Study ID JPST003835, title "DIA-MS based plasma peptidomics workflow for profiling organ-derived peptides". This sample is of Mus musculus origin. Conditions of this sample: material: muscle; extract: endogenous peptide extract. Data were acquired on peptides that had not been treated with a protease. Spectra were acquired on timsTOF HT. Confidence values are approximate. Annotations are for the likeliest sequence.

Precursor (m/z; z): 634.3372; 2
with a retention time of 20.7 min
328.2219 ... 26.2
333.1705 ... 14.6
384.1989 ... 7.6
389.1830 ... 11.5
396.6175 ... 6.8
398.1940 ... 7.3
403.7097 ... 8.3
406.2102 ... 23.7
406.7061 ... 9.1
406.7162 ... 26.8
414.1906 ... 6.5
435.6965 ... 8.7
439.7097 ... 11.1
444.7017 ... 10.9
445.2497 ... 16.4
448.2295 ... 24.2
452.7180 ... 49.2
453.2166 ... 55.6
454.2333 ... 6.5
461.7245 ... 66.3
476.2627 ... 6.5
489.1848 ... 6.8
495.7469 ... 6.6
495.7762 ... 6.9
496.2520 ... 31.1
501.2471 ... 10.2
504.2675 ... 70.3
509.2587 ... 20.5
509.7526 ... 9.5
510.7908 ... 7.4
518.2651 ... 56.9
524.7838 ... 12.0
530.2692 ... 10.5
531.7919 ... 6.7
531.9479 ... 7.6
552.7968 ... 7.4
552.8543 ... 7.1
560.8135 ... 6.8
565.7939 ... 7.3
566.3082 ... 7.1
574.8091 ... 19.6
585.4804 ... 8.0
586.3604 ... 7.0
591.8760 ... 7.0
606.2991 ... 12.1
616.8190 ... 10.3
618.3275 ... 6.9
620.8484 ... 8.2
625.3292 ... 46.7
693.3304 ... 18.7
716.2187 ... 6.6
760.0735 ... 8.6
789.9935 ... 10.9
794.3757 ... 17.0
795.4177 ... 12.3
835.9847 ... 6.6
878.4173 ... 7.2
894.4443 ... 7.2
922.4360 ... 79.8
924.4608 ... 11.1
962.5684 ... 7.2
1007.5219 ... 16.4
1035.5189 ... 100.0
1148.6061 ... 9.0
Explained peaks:
- 795.4177: y7
- 476.2627: y8^2 +R
- 530.2692: b5
- 693.3304: b6 +Y
- 794.3757: b7 +T
- 922.4360: b8 +Q
- 461.7245: b8^2
- 1035.5189: b9 +L
- 518.2651: b9^2
- 1148.6061: b10 +L
- 574.8091: b10^2
- 328.2219: y3-H2O
- 531.7919: y9-NH3^2
- 389.1830: b7-NH3^2
- 452.7180: b8-H2O^2
- 453.2166: b8-NH3^2
- 509.2587: b9-H2O^2
- 509.7526: b9-NH3^2
- 565.7939: b10-H2O^2
- 894.4443: a8
- 1007.5219: a9
- 625.3292: precursor-H2O^2
Best candidate: STQRGYTQLLT
Probability: 0.99
Elemental formula: C54H90N16O19
Monoisotopic mass: 1266.6568 Da
Error: +2.4 ppm
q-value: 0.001
From protein: Dipeptidyl peptidase 2 (Dpp7, Q9ET22)
Location: 130-140
Protein's organism: Mus musculus